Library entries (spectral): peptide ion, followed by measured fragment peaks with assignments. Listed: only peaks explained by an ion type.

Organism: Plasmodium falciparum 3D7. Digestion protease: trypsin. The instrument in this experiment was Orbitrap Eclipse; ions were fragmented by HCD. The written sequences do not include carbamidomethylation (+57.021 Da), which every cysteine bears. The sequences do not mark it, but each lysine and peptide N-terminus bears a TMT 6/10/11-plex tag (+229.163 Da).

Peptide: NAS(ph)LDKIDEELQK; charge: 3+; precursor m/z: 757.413
230.170	999 [tag ion]
316.219	66 [a1]
344.213	219 [b1]
376.276	273 [y1]
387.256	59 [a2]
415.251	81 [b2]
484.272	96 [b3-H3PO4]
487.309	26 [y2-NH3]
504.335	99 [y2]
535.325	31 [b6-H3PO4++]
535.826	40 [b6-H3PO4++ iso1]
586.377	27 [internal LDK]
597.357	30 [b4-H3PO4]
617.419	83 [y3]
649.380	52 [b8-H3PO4++]
712.384	129 [b5-H3PO4]
730.941	51 [y8++]
746.462	49 [y4]
778.423	27 [b10-H3PO4++]
778.924	48 [b10-H3PO4++ iso1]
779.426	65 [b10-H3PO4++ iso2]
857.494	27 [y5-H2O]
875.505	98 [y5]
990.531	59 [y6]
991.535	67 [y6 iso1]
Probability: 0.99